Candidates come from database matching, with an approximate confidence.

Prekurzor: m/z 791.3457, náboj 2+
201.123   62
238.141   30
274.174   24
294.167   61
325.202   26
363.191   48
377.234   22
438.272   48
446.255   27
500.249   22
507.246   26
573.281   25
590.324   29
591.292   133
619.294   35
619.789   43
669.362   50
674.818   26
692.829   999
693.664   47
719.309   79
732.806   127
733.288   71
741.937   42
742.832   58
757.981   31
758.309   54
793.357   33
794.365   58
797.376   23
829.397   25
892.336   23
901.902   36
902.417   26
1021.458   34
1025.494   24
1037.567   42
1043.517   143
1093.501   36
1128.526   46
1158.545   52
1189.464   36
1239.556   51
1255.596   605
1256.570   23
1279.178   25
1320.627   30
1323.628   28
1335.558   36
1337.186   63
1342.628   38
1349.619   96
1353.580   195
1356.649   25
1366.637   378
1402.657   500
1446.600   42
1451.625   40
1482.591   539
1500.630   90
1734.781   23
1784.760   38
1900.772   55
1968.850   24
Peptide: DLPDS(+79.97)QQQHQSSK(+4.03)
Conf.: favoured
Not ruled out: none in contention
Matched peaks:
201.123   62 "a2"
238.141   30 "unassigned"
274.174   24 "unassigned"
294.167   61 "unassigned"
325.202   26 "y3"
363.191   48 "unassigned"
377.234   22 "unassigned"
438.272   48 "unassigned"
446.255   27 "unassigned"
500.249   22 "unassigned"
507.246   26 "unassigned"
573.281   25 "unassigned"
590.324   29 "y5"
591.292   133 "unassigned"
619.294   35 "unassigned"
619.789   43 "unassigned"
669.362   50 "unassigned"
674.818   26 "unassigned"
692.829   999 "unassigned"
693.664   47 "unassigned"
719.309   79 "unassigned"
732.806   127 "unassigned"
733.288   71 "unassigned"
741.937   42 "unassigned"
742.832   58 "unassigned"
757.981   31 "unassigned"
758.309   54 "unassigned"
793.357   33 "unassigned"
794.365   58 "unassigned"
797.376   23 "unassigned"
829.397   25 "y7-NH3"
892.336   23 "unassigned"
901.902   36 "unassigned"
902.417   26 "unassigned"
1021.458   34 "unassigned"
1025.494   24 "unassigned"
1037.567   42 "unassigned"
1043.517   143 "y9-H3PO4"
1093.501   36 "unassigned"
1128.526   46 "unassigned"
1158.545   52 "y10-H3PO4"
1189.464   36 "unassigned"
1239.556   51 "unassigned"
1255.596   605 "y11-H3PO4"
1256.570   23 "unassigned"
1279.178   25 "unassigned"
1320.627   30 "unassigned"
1323.628   28 "unassigned"
1335.558   36 "y11-H2O"
1337.186   63 "unassigned"
1342.628   38 "unassigned"
1349.619   96 "unassigned"
1353.580   195 "y11"
1356.649   25 "unassigned"
1366.637   378 "unassigned"
1402.657   500 "unassigned"
1446.600   42 "unassigned"
1451.625   40 "unassigned"
1482.591   539 "unassigned"
1500.630   90 "unassigned"
1734.781   23 "unassigned"
1784.760   38 "unassigned"
1900.772   55 "unassigned"
1968.850   24 "unassigned"

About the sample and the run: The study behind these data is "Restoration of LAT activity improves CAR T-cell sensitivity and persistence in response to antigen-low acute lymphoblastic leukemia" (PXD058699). The material is from Homo sapiens. Protein digestion was performed with trypsin. Acquired on Q Exactive HF-X. Fragment peaks have been charge-reduced to 1+ wherever their charge could be determined.